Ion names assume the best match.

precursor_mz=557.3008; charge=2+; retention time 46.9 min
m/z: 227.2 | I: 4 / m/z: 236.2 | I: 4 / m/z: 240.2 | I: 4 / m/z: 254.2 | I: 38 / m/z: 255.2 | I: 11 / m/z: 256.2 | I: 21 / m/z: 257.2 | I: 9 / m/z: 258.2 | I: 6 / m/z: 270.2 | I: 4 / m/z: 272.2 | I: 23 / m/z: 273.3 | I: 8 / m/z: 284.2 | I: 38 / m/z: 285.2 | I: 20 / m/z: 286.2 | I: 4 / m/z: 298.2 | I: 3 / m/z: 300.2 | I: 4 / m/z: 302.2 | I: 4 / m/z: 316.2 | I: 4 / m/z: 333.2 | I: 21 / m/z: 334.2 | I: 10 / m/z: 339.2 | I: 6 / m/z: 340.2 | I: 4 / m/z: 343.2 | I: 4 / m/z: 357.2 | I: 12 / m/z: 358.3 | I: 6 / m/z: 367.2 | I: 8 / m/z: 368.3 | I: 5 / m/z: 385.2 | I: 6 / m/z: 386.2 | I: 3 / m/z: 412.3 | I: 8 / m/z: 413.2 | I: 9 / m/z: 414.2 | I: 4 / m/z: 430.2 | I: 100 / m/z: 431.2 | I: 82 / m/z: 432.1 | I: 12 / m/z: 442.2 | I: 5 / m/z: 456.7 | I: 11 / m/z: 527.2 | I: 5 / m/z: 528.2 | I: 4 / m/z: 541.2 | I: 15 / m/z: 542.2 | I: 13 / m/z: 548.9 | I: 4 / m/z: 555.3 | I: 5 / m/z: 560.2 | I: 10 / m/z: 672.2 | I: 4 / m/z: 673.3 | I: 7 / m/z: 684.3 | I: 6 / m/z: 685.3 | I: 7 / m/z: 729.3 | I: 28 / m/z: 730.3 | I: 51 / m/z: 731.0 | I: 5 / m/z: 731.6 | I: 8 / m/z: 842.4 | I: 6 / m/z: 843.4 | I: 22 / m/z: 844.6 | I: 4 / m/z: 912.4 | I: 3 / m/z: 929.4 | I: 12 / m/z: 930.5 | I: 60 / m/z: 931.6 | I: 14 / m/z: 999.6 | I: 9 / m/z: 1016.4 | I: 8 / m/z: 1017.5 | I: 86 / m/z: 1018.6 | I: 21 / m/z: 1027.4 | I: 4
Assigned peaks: y2 at 333.2 | y3 at 430.2 | y5 at 672.2 | y6 at 729.3 | y7 at 842.4 | y8 at 929.4 | y9 at 1016.4 | b3 at 272.2 | b4 at 385.2 | b5 at 442.2 | b6 at 555.3 | b7 at 684.3 | y2-NH3 at 316.2 | y3-H2O at 412.3 | y4-H2O at 541.2 | y8-NH3 at 912.4 | b3-H2O at 254.2 | b4-H2O at 367.2 | a4 at 357.2
Ranked matches:
1. PSSLGLEPWK - 0.99
Mods: none | Elemental formula: C52H80N12O15 | Bonds covered: 8 of 9 | Source protein: Putative NAD(P)H nitroreductase YfkO (yfkO, O34475) | Taxon: Bacillus subtilis | Order not shown by the fragments: W9-K10

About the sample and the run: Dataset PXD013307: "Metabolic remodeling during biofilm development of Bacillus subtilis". The sample was obtained from Bacillus subtilis subsp. subtilis NCIB 3610 = ATCC 6051 = DSM 10. Conditions of this sample: strain: NCIB 3610; material: pellicle biofilm cells; time: 28 h. Proteins were digested with trypsin. These are HCD spectra. Fragments were measured at unit resolution, so match them within 0.5 m/z.